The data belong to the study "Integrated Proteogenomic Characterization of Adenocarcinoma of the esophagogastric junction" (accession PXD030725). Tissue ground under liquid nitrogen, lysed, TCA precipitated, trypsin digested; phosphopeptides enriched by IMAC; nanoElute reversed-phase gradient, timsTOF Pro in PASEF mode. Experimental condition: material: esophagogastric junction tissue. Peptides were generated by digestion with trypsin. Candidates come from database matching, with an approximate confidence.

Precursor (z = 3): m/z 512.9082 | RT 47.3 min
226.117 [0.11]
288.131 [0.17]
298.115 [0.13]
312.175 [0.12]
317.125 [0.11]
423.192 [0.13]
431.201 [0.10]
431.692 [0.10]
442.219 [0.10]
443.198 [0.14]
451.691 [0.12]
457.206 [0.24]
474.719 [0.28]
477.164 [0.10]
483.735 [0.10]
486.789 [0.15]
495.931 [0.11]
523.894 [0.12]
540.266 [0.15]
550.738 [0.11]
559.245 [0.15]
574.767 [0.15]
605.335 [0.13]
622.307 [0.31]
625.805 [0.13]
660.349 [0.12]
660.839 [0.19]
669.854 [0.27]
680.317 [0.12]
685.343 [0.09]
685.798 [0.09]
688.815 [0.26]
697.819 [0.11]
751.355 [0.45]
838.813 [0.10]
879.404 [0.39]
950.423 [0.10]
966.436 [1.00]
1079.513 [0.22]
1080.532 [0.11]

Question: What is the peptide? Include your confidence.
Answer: AAEWLSQEYFHR
Assignment confidence: 99%

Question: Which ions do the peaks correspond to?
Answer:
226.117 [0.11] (?)
288.131 [0.17] (?)
298.115 [0.13] (?)
312.175 [0.12] (y2)
317.125 [0.11] (?)
423.192 [0.13] (?)
431.201 [0.10] (y6-H2O++)
431.692 [0.10] (y6-NH3++)
442.219 [0.10] (y3-NH3)
443.198 [0.14] (?)
451.691 [0.12] (?)
457.206 [0.24] (?)
474.719 [0.28] (y7-H2O++)
477.164 [0.10] (?)
483.735 [0.10] (y7++)
486.789 [0.15] (?)
495.931 [0.11] (?)
523.894 [0.12] (?)
540.266 [0.15] (y8++)
550.738 [0.11] (?)
559.245 [0.15] (?)
574.767 [0.15] (?)
605.335 [0.13] (?)
622.307 [0.31] (y4)
625.805 [0.13] (?)
660.349 [0.12] (?)
660.839 [0.19] (?)
669.854 [0.27] (?)
680.317 [0.12] (?)
685.343 [0.09] (?)
685.798 [0.09] (?)
688.815 [0.26] (y10-H2O++)
697.819 [0.11] (y10++)
751.355 [0.45] (y5)
838.813 [0.10] (?)
879.404 [0.39] (y6)
950.423 [0.10] (?)
966.436 [1.00] (y7)
1079.513 [0.22] (y8)
1080.532 [0.11] (?)

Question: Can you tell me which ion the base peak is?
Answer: m/z 966.436 is assigned as y7, that is, the last 7 residues (SQEYFHR), charge 1+.

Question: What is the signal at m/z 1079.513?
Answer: The peak at m/z 1079.513 belongs to y8, i.e. the last 8 residues (LSQEYFHR), charge 1+.